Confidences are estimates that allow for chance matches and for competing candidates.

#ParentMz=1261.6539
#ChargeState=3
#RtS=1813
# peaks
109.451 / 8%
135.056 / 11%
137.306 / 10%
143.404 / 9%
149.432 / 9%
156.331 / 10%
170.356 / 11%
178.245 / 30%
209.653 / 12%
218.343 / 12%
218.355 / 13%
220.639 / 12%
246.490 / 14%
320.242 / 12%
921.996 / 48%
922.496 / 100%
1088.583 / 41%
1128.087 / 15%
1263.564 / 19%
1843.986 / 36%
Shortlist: {"LAM(+15.99)VFSRTFGTWSPQLTLAMNKQYLHLDTQLR": 0.35, "LAMVFSRTFGTWSPQLTLAM(+15.99)NKQYLHLDTQLR": 0.25}
Same sequence; the site is what is uncertain.
What each peak is for the leading candidate:
1843.986 y15
922.496 b8
1128.087 b20 2+

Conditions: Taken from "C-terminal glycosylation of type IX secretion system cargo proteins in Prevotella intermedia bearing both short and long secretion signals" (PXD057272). Sample species: Prevotella intermedia ATCC 25611 = DSM 20706. The sample: strain: ATCC 25611; medium: brain-heart infusion and tryptic soy broth with hemin, vitamin K and cysteine; time: 24 h growth. Digestion: trypsin. Mass spectrometer: Orbitrap Fusion Lumos.